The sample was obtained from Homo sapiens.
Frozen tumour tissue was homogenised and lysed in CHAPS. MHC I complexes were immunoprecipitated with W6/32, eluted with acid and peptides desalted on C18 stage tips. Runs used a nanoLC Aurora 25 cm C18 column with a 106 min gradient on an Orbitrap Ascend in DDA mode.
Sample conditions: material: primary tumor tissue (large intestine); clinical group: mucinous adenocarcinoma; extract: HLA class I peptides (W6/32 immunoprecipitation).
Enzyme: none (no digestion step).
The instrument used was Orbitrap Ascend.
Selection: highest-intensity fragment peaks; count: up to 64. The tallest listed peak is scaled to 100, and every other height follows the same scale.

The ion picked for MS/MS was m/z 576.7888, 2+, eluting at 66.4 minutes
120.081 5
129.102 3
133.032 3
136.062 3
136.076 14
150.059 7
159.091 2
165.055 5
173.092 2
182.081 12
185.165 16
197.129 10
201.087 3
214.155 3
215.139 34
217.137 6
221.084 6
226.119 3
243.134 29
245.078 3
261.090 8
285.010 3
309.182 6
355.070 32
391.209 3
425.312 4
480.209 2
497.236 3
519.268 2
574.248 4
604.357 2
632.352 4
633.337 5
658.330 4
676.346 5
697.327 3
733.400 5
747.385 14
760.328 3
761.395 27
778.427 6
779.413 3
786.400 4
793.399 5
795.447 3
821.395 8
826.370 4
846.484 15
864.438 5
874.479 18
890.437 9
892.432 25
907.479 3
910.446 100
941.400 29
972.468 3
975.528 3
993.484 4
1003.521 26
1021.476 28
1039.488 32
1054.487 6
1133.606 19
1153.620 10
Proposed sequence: IEYARQLEM
Confidence: very high, 99%
Modifications: none | Precursor error: -1.3 ppm | Explained intensity: 60% | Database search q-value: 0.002 | Source protein: 26S proteasome non-ATPase regulatory subunit 8 (PSMD8, P48556) | Protein positions: 340-348 | Protein's organism: Homo sapiens | Precursor neutral mass: 1151.563 Da | Residues whose order the peaks leave open: none
What each peak is:
* 136.076 = immonium Y
* 150.059 = y1
* 215.139 = a2
* 243.134 = b2
* 261.090 = y2-18
* 391.209 = int. YAR
* 519.268 = int. YARQ
* 633.337 = b5
* 658.330 = y5-18
* 676.346 = y5
* 733.400 = a6
* 747.385 = y6
* 761.395 = b6
* 846.484 = a7
* 874.479 = b7
* 892.432 = y7-18
* 910.446 = y7
* 975.528 = a8
* 1003.521 = b8
* 1021.476 = y8-18
* 1039.488 = y8
Probable co-eluting peptide: VLDENKSWY, 2+, precursor 577.28. Ions: y1 182.081, y5 697.327, b7 786.400, y6 826.370, y7 941.400, y8 1054.487